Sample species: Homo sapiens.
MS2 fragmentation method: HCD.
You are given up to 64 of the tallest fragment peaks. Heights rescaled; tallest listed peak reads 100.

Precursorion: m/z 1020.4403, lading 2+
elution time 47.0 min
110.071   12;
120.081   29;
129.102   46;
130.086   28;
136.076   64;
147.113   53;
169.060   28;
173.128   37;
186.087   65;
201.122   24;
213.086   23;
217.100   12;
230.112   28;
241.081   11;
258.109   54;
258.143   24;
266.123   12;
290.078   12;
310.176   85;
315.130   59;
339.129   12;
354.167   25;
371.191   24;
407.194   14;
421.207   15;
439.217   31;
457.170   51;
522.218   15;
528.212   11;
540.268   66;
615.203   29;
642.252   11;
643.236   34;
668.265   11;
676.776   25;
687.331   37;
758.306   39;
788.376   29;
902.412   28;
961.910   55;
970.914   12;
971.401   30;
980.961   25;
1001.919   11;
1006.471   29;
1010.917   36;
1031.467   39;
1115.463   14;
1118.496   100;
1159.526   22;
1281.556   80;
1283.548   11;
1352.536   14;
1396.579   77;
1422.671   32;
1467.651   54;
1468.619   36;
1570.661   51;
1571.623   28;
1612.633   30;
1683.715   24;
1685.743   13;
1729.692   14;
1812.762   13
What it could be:
  [Acetyl]-QELC[Carbamidomethyl]ADYSENTFTEYK - 90%
Molecular formula: C88H126N20O34S | Monoisotopic mass: 2038.8466 Da | Error: +9.5 ppm | Bonds covered: 12 of 15 | Measured neutral mass: 2038.866 Da
Fragment matches: y1 +K = 147.113; y2 +Y = 310.176; y3 +E = 439.217; y4 +T = 540.268; y5 +F = 687.331; y6 +T = 788.376; y7 +N = 902.412; y8 +E = 1031.467; y9 +S = 1118.496; y10 +Y = 1281.556; y11 +D = 1396.579; y12 +A = 1467.651; y1-H2O = 129.102; y1-NH3 = 130.086; y3-H2O = 421.207; immonium F = 120.081; immonium Y = 136.076